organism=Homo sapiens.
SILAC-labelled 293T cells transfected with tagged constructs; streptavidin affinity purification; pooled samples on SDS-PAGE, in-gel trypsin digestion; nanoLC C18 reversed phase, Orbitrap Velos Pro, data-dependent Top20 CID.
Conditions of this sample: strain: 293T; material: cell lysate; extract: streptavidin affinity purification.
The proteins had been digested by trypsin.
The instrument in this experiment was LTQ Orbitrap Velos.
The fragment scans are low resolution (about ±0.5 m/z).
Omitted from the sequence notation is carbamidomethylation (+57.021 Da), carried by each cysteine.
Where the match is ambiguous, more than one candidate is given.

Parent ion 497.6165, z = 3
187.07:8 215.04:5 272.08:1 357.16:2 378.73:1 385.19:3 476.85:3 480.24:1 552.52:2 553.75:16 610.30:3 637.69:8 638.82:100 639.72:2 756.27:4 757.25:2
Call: TIGILTK[Label:13C(6)15N(2)]PDLMDR[Label:13C(6)15N(4)] - 90%
Modifications: a heavy SILAC label on K7 and a heavy SILAC label on R13
Calculated monoisotopic mass: 1489.8293 Da
Matched intensity: 89%
Backbone bonds with an ion: 4 of 12
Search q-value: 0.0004
Source protein: Interferon-induced GTP-binding protein Mx2 (MX2, P20592)
Residues: 289-301
Species: Homo sapiens
Precursor neutral mass: 1489.828 Da
Fragment assignments: 638.82 y11++; 553.75 y9++; 187.07 a2; 215.04 b2; 756.27 y6; 610.30 y10++; 385.19 b4; 757.25 y6 M+1; 272.08 b3